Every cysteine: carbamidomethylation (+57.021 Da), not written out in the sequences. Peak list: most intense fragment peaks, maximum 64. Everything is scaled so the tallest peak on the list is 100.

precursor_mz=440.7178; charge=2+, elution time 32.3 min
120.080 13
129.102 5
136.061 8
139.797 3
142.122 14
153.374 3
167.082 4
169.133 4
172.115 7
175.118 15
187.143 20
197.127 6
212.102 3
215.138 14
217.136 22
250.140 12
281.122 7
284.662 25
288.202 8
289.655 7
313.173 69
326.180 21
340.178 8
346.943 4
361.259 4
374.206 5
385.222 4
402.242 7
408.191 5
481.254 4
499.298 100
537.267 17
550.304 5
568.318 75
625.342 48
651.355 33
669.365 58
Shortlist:
1) ITS(ph)PNIR (prob. 0.99)
Molecular formula: C34H62N11O14P
Precursor error: -0.6 ppm
Explained intensity: 50%
Cleavages seen: 5 of 6
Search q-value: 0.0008
From protein: Transcription factor 20 (TCF20, Q9UGU0)
Residues the ladder does not order: I1-T2
Ion assignments:
y1: 175.118
a2: 187.143
b2-H2O: 197.127
int PN: 212.102
b2: 215.138
y5-H3PO4++: 284.662
y2: 288.202
y3-NH3: 385.222
y3: 402.242
y4: 499.298
y5-H3PO4: 568.318
y6-H3PO4: 669.365

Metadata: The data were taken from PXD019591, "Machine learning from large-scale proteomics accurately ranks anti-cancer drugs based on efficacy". Source organism: Homo sapiens. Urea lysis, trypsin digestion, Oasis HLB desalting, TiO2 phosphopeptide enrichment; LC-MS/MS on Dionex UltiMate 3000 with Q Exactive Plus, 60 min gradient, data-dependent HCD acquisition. The protease used was trypsin. Spectra were acquired on Q Exactive Plus.